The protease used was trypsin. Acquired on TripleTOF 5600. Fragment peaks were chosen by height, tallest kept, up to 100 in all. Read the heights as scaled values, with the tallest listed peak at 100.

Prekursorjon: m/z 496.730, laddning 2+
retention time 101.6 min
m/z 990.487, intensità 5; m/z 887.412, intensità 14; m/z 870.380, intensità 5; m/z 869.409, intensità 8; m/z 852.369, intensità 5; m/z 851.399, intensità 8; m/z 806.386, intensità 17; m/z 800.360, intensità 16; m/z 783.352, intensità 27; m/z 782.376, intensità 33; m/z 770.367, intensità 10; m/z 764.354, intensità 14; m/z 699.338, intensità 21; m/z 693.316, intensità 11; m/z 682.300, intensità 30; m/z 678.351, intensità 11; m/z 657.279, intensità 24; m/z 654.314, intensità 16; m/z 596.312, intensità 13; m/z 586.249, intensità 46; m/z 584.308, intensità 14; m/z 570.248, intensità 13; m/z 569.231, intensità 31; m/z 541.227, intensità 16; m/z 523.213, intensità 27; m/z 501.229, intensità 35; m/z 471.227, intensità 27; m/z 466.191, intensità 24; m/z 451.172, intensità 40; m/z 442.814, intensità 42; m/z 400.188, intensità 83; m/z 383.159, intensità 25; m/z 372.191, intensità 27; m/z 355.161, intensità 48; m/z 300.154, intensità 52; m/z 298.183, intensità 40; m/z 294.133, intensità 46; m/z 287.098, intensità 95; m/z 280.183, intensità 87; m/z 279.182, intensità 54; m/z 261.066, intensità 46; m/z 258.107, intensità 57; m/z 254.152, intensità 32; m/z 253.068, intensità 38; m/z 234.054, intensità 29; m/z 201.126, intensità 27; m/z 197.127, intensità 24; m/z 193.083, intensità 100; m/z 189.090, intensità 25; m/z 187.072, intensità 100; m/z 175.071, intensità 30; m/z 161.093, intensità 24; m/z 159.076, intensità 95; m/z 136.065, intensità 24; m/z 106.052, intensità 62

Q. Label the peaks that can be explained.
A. 159.076 [a2], 175.071 [y2-H2O], 187.072 [b2], 193.083 [y2], 287.098 [int. GND], 294.133 [y3], 300.154 [b3], 400.188 [int. LGND], 471.227 [b5], 569.231 [b6-NH3], 586.249 [b6], 682.300 [b7-NH3], 693.316 [y7], 699.338 [b7], 782.376 [b8-H2O], 783.352 [b8-NH3], 806.386 [y8], 869.409 [b9-H2O], 870.380 [b9-NH3], 887.412 [b9]

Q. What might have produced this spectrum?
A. DALGNDITSS, firm

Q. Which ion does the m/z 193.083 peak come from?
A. m/z 193.083: y2, the last 2 residues (SS), charge 1+.

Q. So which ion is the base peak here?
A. The peak at m/z 187.072 is the ion b2, which here means the first 2 residues (DA), charge 1+.

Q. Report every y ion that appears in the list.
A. y2, y3, y7 and y8.

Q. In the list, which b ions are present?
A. b2, b3, b5, b6, b7 and b9.